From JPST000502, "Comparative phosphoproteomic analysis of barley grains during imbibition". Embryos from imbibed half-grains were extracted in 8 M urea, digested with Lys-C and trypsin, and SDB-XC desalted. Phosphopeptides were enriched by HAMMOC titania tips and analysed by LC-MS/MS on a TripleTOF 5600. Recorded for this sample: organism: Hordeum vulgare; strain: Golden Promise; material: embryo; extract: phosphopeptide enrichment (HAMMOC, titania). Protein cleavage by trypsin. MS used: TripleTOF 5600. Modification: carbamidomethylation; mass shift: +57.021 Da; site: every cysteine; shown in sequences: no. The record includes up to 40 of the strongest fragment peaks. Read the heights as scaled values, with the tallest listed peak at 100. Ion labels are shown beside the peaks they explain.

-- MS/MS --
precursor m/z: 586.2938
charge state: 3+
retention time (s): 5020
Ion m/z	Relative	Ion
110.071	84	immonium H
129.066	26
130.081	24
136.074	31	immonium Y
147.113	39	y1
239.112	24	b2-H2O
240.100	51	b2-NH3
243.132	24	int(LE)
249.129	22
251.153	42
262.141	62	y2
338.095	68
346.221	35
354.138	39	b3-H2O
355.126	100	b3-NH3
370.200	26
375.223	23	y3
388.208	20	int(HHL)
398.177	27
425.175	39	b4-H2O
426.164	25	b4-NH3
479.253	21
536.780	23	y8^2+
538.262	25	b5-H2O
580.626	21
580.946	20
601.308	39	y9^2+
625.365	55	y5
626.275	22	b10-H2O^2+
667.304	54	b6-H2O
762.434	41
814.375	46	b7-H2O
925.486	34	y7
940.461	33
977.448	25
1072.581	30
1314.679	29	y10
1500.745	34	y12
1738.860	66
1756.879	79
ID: QQDALEFYHHLIDK
Posterior probability: 0.99
Not ruled out: none
Modified residues: none; Calculated mass: 1755.8580 Da; Precursor error: +0.9 ppm; Observed mass: 1755.860 Da; Order not fixed by the main ion series: D3-A4, Y8-H9, H10-L11